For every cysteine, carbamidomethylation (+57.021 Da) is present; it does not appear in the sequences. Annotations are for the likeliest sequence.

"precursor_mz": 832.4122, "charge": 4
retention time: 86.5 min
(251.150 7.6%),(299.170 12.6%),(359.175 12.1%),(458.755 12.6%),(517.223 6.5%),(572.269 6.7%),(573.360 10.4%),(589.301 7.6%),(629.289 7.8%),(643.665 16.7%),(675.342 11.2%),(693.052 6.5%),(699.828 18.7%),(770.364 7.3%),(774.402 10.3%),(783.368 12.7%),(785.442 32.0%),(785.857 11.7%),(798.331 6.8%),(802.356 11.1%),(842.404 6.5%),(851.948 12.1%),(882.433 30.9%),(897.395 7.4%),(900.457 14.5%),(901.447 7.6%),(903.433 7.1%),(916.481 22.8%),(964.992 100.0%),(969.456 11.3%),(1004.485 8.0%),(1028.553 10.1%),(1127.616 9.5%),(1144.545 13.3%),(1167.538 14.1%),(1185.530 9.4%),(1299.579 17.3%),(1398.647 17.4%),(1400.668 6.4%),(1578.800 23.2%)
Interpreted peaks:
- y18++, 964.992
- y7, 785.442
- b9, 882.433
- y17++, 916.481
- b14++, 699.828
- b14, 1398.647
- b13, 1299.579
- y18+++, 643.665
- y8, 900.457
- b12-H2O, 1167.538
- b8, 783.368
- y16++, 851.948
- b10, 969.456
- y5, 573.360
- y9, 1028.553
- y10, 1127.616
- b12, 1185.530
- b6, 629.289
- b5, 572.269
Best match: KADQEGPGVSSENVPESSSSNIVKDPDVDIVK (probable, 90%)
Formula: C139H228N38O56
Matched intensity: 65%
Bond coverage: 15 of 31
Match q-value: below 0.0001
Source protein: Aprataxin and PNK-like factor (Aplf, Q9D842)
Position in protein: 258-289
Neutral mass: 3325.620 Da

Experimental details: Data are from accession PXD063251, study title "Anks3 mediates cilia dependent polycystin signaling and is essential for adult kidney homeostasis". Sample from Mus musculus. Experimental condition: strain: Pkd1 flox/flox; Pax8rtTA; TetOCre; material: primary kidney cell culture; extract: anti-Anks3 immunoprecipitate, 75 kDa gel band. enzyme=trypsin. The data come from Q Exactive Plus.